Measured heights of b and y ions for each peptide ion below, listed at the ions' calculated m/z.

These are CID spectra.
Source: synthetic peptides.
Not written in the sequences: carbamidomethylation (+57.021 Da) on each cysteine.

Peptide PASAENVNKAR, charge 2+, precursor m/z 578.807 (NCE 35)
(169.097 40) [b2],
(175.119 50) [y1],
(246.156 100) [y2],
(256.129 100) [b3],
(327.166 50) [b4],
(351.206 40) [y6^2],
(374.251 80) [y3],
(415.728 50) [y7^2],
(451.246 110) [y8^2],
(456.209 140) [b5],
(488.294 350) [y4],
(491.751 30) [b10^2],
(494.762 1000) [y9^2],
(530.281 390) [y10^2],
(570.252 430) [b6],
(587.362 160) [y5],
(669.320 90) [b7],
(701.405 580) [y6],
(783.363 30) [b8],
(830.448 440) [y7],
(901.485 210) [y8],
(911.458 50) [b9],
(982.495 90) [b10],
(988.517 500) [y9],
(1059.554 110) [y10]

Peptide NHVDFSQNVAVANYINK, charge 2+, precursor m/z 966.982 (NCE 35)
(351.178 150) [b3],
(374.240 90) [y3],
(466.204 150) [b4],
(537.303 150) [y4],
(556.760 20) [b10^2],
(606.294 20) [b11^2],
(613.273 150) [b5],
(641.812 20) [b12^2],
(651.346 260) [y5],
(698.834 20) [b13^2],
(700.305 80) [b6],
(722.383 1000) [y6],
(780.365 160) [b14^2],
(821.452 400) [y7],
(828.363 130) [b7],
(836.908 20) [b15^2],
(841.431 20) [y15^2],
(892.489 790) [y8],
(893.929 250) [b16^2],
(909.960 250) [y16^2],
(942.406 180) [b8],
(991.557 180) [y9],
(1041.475 610) [b9],
(1105.600 290) [y10],
(1112.512 420) [b10],
(1211.580 800) [b11],
(1233.659 170) [y11],
(1282.617 310) [b12],
(1320.691 460) [y12],
(1396.660 160) [b13],
(1467.759 330) [y13],
(1559.724 150) [b14],
(1582.786 620) [y14],
(1672.808 180) [b15],
(1681.854 360) [y15],
(1786.851 20) [b16]

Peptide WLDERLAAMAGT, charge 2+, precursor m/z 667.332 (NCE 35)
(248.124 35) [y3],
(300.171 35) [b2],
(379.165 105) [y4],
(415.198 70) [b3],
(442.735 35) [b7^2],
(450.202 140) [y5],
(460.237 18) [y9^2],
(478.253 53) [b8^2],
(521.239 70) [y6],
(544.240 333) [b4],
(574.292 35) [y11^2],
(579.292 526) [b10^2],
(607.803 1000) [b11^2],
(634.323 105) [y7],
(700.341 53) [b5],
(790.424 70) [y8],
(813.425 123) [b6],
(884.462 456) [b7],
(919.467 53) [y9],
(955.500 404) [b8],
(1034.494 193) [y10],
(1086.540 526) [b9],
(1157.577 158) [b10],
(1214.599 35) [b11]

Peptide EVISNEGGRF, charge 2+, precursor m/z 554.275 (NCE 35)
(166.086 50) [y1],
(229.118 190) [b2],
(322.187 70) [y2],
(340.162 20) [y6^2],
(342.202 100) [b3],
(379.209 110) [y3],
(383.678 140) [y7^2],
(429.234 40) [b4],
(436.230 710) [y4],
(440.220 650) [y8^2],
(471.736 270) [b9^2],
(489.754 20) [y9^2],
(543.277 30) [b5],
(565.273 300) [y5],
(672.320 80) [b6],
(679.316 350) [y6],
(729.341 10) [b7],
(766.348 1000) [y7],
(879.432 430) [y8],
(942.464 40) [b9]

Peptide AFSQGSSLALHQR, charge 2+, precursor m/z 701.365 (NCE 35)
(219.113 30) [b2],
(303.178 200) [y2],
(306.145 30) [b3],
(434.203 20) [b4],
(440.236 630) [y3],
(456.257 40) [y8^2],
(484.767 70) [y9^2],
(491.225 40) [b5],
(548.797 120) [y10^2],
(550.280 20) [b11^2],
(553.320 530) [y4],
(578.257 30) [b6],
(592.313 1000) [y11^2],
(614.309 20) [b12^2],
(624.358 590) [y5],
(665.289 30) [b7],
(665.847 150) [y12^2],
(737.442 260) [y6],
(778.373 60) [b8],
(824.474 390) [y7],
(849.410 80) [b9],
(911.506 270) [y8],
(962.494 130) [b10],
(968.527 720) [y9],
(1096.586 100) [y10],
(1099.553 280) [b11],
(1183.618 120) [y11],
(1227.612 110) [b12]

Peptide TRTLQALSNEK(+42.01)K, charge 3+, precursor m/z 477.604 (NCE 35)
(147.113 30) [y1],
(258.156 10) [b2],
(280.656 20) [y4^2],
(300.677 150) [b5^2],
(317.218 70) [y2],
(324.172 160) [y5^2],
(336.195 220) [b6^2],
(359.204 20) [b3],
(380.714 180) [y6^2],
(392.737 1000) [b7^2],
(416.232 100) [y7^2],
(436.253 370) [b8^2],
(446.261 80) [y3],
(493.275 30) [b9^2],
(557.796 70) [b10^2],
(560.304 270) [y4],
(600.346 120) [b5],
(642.849 160) [b11^2],
(647.336 960) [y5],
(671.383 290) [b6],
(760.420 80) [y6],
(784.468 80) [b7],
(831.457 90) [y7]

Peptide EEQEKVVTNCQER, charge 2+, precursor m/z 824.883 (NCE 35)
(304.162 14) [y2],
(387.151 28) [b3],
(432.220 28) [y3],
(453.709 28) [y7^2],
(516.194 56) [b4],
(567.290 97) [y9^2],
(592.251 83) [y4],
(631.812 56) [y10^2],
(644.289 69) [b5],
(695.841 125) [y11^2],
(706.294 181) [y5],
(743.357 264) [b6],
(760.362 181) [y12^2],
(807.341 1000) [y6],
(842.425 111) [b7],
(906.410 931) [y7],
(943.473 42) [b8],
(1005.478 611) [y8],
(1057.516 28) [b9],
(1133.573 181) [y9],
(1262.616 56) [y10],
(1474.648 28) [b12]

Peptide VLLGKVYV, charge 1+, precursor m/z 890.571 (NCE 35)
(326.244 30) [b3],
(380.218 20) [y3],
(383.265 50) [b4],
(508.313 30) [y4],
(511.360 250) [b5],
(565.334 90) [y5],
(610.429 1000) [b6],
(678.419 90) [y6],
(773.492 630) [b7],
(791.503 30) [y7]

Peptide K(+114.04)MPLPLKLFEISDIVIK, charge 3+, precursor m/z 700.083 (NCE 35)
(260.197 40) [y2],
(359.265 20) [y3],
(374.186 310) [b2],
(461.781 20) [b7^2],
(472.349 80) [y4],
(518.323 60) [b8^2],
(584.322 70) [b4],
(587.376 60) [y5],
(588.847 20) [y10^2],
(591.857 110) [b9^2],
(652.895 50) [y11^2],
(656.378 60) [b10^2],
(674.408 150) [y6],
(681.375 70) [b5],
(712.920 50) [b11^2],
(756.436 40) [b12^2],
(757.963 270) [y13^2],
(787.492 140) [y7],
(794.459 70) [b6],
(814.505 70) [y14^2],
(863.032 1000) [y15^2],
(870.492 60) [b14^2],
(916.535 180) [y8],
(920.026 110) [b15^2],
(922.554 50) [b7],
(928.552 50) [y16^2],
(976.568 50) [b16^2],
(1063.603 170) [y9],
(1176.688 80) [y10],
(1304.782 10) [y11]

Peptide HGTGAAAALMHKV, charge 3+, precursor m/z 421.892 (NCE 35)
(195.088 50) [b2],
(212.601 20) [b5^2],
(246.181 270) [y2],
(248.119 80) [b6^2],
(257.644 70) [y4^2],
(283.638 290) [b7^2],
(296.135 30) [b3],
(314.186 350) [y5^2],
(319.156 340) [b8^2],
(349.705 450) [y6^2],
(353.157 30) [b4],
(375.698 210) [b9^2],
(383.240 630) [y3],
(385.223 420) [y7^2],
(441.219 20) [b10^2],
(456.260 30) [y9^2],
(484.771 50) [y10^2],
(495.231 760) [b6],
(509.748 490) [b11^2],
(514.281 790) [y4],
(535.295 110) [y11^2],
(563.805 300) [y12^2],
(566.268 640) [b7],
(573.795 1000) [b12^2],
(627.365 540) [y5],
(637.305 690) [b8],
(698.402 360) [y6],
(750.389 130) [b9],
(769.439 90) [y7],
(881.430 80) [b10]

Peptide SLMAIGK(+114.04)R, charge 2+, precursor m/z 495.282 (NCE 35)
(175.119 60) [y1],
(201.123 130) [b2],
(294.185 20) [y4^2],
(332.164 190) [b3],
(395.224 670) [y6^2],
(403.201 330) [b4],
(417.257 110) [y2],
(451.766 30) [y7^2],
(474.278 1000) [y3],
(516.285 200) [b5],
(573.307 30) [b6],
(587.362 470) [y4],
(658.399 490) [y5],
(789.440 330) [y6],
(815.444 80) [b7]